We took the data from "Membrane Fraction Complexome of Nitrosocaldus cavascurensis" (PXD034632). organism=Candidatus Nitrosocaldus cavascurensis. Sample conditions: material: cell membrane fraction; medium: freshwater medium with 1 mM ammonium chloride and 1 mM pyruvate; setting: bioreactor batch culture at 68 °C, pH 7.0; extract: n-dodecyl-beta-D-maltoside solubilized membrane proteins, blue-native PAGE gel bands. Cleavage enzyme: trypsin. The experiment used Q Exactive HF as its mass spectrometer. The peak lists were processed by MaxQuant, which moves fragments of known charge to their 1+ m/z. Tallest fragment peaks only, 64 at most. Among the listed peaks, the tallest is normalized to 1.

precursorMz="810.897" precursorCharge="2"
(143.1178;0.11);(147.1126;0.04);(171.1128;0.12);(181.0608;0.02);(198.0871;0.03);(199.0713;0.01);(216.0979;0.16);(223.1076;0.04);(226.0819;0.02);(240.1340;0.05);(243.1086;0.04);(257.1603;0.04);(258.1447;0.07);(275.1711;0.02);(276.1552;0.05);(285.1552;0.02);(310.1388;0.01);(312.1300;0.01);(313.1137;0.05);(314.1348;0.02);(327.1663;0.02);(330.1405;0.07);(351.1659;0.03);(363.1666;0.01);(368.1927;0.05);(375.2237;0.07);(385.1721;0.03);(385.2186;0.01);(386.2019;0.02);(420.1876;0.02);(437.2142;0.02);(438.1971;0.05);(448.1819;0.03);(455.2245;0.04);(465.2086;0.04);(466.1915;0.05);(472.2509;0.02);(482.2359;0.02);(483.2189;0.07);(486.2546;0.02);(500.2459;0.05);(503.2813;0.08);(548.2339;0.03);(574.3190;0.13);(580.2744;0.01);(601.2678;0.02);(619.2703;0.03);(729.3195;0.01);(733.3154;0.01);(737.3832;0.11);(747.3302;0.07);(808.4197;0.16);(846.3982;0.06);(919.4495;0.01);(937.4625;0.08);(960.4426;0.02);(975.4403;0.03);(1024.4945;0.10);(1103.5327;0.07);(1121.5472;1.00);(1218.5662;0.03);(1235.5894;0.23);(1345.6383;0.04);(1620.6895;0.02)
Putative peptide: GLSQNPSEAYAQVEK [0.99]
Monoisotopic mass: 1619.7791 Da | Backbone bonds with an ion: 13 of 14 | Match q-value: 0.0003 | Measured neutral mass: 1619.779 Da | Order not shown by the fragments: G1-L2
Matched peaks: {"y10": 1121.5472, "y11": 1235.5894, "SQ internal": 216.0979, "y7": 808.4197, "y5": 574.3190, "b2": 171.1128, "y6": 737.3832, "a2": 143.1178, "y9": 1024.4945, "y8": 937.4625, "y4": 503.2813, "b3": 258.1447, "SQN internal": 330.1405, "y10-H2O": 1103.5327, "b5-NH3": 483.2189, "y3": 375.2237, "b5": 500.2459, "y2": 276.1552, "b4-H2O": 368.1927, "b3-H2O": 240.1340, "QN internal": 243.1086, "b13": 1345.6383, "y1": 147.1126, "PSEA internal": 385.1721, "y11-NH3": 1218.5662, "SQ-H2O internal": 198.0871, "PSEAYA internal": 619.2703, "PSEAY internal": 548.2339, "y4-NH3": 486.2546, "b4": 386.2019, "b5-H2O": 482.2359, "a5": 472.2509, "PSE internal": 314.1348, "b6-NH3": 580.2744, "y8-H2O": 919.4495, "SQN-H2O internal": 312.1300, "YAQ internal": 363.1666}